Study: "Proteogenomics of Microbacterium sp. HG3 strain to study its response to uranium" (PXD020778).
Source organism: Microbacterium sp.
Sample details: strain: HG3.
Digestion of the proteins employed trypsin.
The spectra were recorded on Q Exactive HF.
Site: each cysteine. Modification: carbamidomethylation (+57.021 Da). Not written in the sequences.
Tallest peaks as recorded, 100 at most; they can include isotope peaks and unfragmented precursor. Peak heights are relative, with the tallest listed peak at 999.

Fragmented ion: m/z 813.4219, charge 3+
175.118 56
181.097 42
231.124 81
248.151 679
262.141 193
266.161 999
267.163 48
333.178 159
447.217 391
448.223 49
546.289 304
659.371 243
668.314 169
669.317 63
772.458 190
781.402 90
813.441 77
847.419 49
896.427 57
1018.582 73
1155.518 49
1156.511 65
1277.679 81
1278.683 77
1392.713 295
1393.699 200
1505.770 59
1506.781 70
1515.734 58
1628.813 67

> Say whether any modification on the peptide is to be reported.
No, there is none to report.

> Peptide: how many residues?
22 residues long.

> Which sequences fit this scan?
#1 HKPTFANHIDSGDFVIIVNADK (confidence 99%)

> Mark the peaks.
266.161 b2, 248.151 b2-H2O, 447.217 y4, 546.289 y5, 1392.713 y13, 659.371 y6, 262.141 y2, 772.458 y7, 668.314 int PTFANH, 333.178 y3, 1277.679 y12, 1278.683 y12 M+1, 1018.582 y9, 1506.781 y14 M+1, 669.317 int PTFANH M+1, 1505.770 y14, 448.223 y4 M+1, 267.163 b2 M+1

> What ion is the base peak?
Ion: b2. m/z: 266.161. Corresponds to the first 2 residues (HK), charge 1+.